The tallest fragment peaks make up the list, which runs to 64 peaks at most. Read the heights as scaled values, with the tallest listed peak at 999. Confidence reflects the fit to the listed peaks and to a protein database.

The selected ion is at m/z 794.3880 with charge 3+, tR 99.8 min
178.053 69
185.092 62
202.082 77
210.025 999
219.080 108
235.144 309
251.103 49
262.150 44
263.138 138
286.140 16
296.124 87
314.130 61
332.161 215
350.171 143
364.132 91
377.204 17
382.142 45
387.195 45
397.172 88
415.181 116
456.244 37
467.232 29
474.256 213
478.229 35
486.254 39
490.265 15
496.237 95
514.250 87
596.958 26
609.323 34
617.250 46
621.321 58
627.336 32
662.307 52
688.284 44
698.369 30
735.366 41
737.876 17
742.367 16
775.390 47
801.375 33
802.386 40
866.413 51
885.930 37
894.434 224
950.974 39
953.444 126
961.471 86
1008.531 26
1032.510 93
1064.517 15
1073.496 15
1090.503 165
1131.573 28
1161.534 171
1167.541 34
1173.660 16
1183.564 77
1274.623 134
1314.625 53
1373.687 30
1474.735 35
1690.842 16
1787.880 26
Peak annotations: y3 +TEK at 377.204; y4 +P at 474.256; y5 +F at 621.321; y6 +N at 735.366; y7 +M at 866.413; y8 +S at 953.444; y9 +H at 1090.503; y10 +A at 1161.534; y11 +I at 1274.623; y12 +V at 1373.687; y13 +T at 1474.735; y13(2+) at 737.876; y14(2+) +E at 802.386; y15 +S at 1690.842; y16 +P at 1787.880; y16(2+) at 894.434; y17(2+) +L at 950.974; b2 +VY at 263.138; b3 +S at 350.171; y4-H2O at 456.244; y16-NH3(2+) at 885.930; b3-H2O at 332.161; a2 at 235.144; internal PS at 185.092; internal SM at 219.080; internal YS at 251.103; internal YSM-H2O at 364.132; internal YSM at 382.142; internal PSET at 415.181; internal PSETV at 514.250; internal PSETVI at 627.336
Top hit: VYSMLPSETVIAHSMNFPTEK
Reliability: 0.99
Formula: C106H165N25O33S2 | Explained intensity: 54% | Bonds covered: 17 of 20 | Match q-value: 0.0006 | Measured neutral mass: 2380.142 Da

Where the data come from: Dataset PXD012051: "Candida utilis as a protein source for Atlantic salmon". The sample analysed here came from Salmo salar. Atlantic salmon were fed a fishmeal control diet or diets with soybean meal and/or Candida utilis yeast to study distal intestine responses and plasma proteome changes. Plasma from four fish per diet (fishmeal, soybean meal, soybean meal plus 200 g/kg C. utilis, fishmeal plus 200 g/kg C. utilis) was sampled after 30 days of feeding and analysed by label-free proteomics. Plasma diluted to 40 µg protein, in-solution trypsin digestion, ZipTip C18 cleanup; nanoLC on 50 cm Acclaim PepMap C18 coupled to Q Exactive, DDA top-10 HCD, label-free MS1 quantification with MaxQuant. Conditions of this sample: material: blood plasma. Enzyme used for proteolysis: trypsin. Instrument used: Q Exactive.